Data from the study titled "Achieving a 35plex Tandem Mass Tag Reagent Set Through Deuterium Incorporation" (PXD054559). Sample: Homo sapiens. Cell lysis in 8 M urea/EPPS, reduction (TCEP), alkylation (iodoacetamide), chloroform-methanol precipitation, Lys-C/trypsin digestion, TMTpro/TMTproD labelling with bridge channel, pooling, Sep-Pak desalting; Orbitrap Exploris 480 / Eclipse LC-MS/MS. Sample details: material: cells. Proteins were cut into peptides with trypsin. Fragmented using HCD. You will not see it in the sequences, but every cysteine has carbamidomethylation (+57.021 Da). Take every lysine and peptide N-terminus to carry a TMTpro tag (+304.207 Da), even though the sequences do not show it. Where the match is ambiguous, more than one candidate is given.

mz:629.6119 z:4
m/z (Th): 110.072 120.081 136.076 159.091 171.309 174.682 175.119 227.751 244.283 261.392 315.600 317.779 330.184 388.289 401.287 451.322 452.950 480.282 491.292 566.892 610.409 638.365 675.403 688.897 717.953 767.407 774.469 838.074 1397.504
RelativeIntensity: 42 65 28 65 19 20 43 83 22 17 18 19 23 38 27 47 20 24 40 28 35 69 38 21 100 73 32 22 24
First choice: WFEENASQSTVKVLIR
Reliability: high
Close rivals: none
Formula: C102[13C]14H185N25[15N]4O32
Calculated mass: 2514.4092 Da
Bonds covered: 8 of 15
Protein: Interleukin enhancer-binding factor 2 (ILF2, Q12905)
Residues whose order the peaks leave open: E4-A6, S7-Q8, T10-V13
Identified fragments: 120.081 = immonium F, 159.091 = immonium W, 175.119 = y1, 401.287 = y3, 491.292 = b1, 566.892 = y7++, 610.409 = y8++, 638.365 = b2, 717.953 = y10++, 767.407 = b3